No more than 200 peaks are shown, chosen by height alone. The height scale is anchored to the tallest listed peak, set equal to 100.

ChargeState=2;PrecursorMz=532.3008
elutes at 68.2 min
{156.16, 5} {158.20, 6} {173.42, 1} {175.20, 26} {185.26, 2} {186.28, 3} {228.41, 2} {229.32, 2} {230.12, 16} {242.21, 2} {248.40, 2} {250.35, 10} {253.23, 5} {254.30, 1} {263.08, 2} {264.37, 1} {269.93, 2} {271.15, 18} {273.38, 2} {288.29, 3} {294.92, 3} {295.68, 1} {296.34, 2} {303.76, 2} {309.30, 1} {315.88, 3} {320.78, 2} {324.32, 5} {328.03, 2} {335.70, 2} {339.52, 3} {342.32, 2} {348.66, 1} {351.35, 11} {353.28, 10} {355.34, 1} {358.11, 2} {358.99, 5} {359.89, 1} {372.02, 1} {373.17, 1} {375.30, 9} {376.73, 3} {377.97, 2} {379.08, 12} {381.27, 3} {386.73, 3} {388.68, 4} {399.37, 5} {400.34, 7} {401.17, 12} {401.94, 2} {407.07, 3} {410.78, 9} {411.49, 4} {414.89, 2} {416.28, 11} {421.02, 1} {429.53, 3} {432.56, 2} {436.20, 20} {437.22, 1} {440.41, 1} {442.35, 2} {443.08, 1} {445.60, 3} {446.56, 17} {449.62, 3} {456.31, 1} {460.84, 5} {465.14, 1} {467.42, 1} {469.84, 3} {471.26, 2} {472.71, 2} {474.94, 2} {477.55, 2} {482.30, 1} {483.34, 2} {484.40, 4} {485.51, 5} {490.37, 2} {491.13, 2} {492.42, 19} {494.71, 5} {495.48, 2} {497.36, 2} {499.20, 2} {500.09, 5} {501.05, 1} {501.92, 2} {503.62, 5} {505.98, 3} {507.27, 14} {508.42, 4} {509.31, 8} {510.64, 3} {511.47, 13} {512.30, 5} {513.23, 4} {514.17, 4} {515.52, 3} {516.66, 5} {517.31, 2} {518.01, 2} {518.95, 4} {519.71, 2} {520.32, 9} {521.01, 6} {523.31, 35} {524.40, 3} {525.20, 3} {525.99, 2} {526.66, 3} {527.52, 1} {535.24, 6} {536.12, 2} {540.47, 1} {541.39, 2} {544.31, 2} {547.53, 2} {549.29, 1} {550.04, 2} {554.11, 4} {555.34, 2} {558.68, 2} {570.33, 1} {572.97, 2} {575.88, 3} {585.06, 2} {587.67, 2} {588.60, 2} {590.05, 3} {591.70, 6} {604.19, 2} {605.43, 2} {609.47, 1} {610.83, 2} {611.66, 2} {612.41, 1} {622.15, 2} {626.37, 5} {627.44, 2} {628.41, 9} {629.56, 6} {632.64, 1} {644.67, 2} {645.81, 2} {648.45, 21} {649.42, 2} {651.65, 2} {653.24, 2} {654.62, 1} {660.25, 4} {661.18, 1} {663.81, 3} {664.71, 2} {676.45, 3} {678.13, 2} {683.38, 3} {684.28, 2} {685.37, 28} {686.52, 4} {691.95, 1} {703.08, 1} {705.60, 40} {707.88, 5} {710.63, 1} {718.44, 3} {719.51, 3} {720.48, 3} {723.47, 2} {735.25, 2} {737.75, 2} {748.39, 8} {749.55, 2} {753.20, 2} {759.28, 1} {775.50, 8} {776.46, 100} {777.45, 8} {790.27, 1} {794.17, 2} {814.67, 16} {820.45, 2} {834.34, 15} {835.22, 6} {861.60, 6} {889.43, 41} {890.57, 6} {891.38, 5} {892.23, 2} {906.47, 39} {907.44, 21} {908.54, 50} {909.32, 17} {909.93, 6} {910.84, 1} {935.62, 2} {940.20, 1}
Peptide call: (tmt)-C(mmts)GVLGALR - firm
Mods: a TMT 6/10/11-plex tag on the N-terminus and methylthio (MMTS) blocking on C1 | Monoisotopic mass: 1062.5881 Da | Error: -1.0 ppm | Explained intensity: 38% | Bond coverage: 7 of 7 | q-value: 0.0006 | From protein: Protein THEM6 (THEM6, Q8WUY1) | Species: Homo sapiens | Precursor neutral mass: 1062.587 Da
Fragment annotation: 175.20 is y1 | 288.29 is y2 | 416.28 is y4 | 628.41 is y6 | 685.37 is y7 | 379.08 is b1 | 436.20 is b2 | 535.24 is b3 | 648.45 is b4 | 705.60 is b5 | 776.46 is b6 | 889.43 is b7 | 271.15 is y2-NH3 | 517.31 is b3-H2O | 351.35 is a1 | 507.27 is a3 | 748.39 is a6 | 523.31 is precursor-H2O 2+ | 437.22 is b2 isotope | 536.12 is b3 isotope | 649.42 is b4 isotope | 686.52 is y7 isotope | 777.45 is b6 isotope | 890.57 is b7 isotope

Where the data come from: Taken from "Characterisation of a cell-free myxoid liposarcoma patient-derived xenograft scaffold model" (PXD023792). Material from Homo sapiens was analysed. Sample conditions: material: decellularised tumour scaffold; clinical group: myxoid liposarcoma. Peptides were produced with trypsin as the protease. Instrument used: Orbitrap Fusion. Fragmentation used: CID. Fragments were measured at unit resolution, so match them within 0.5 m/z.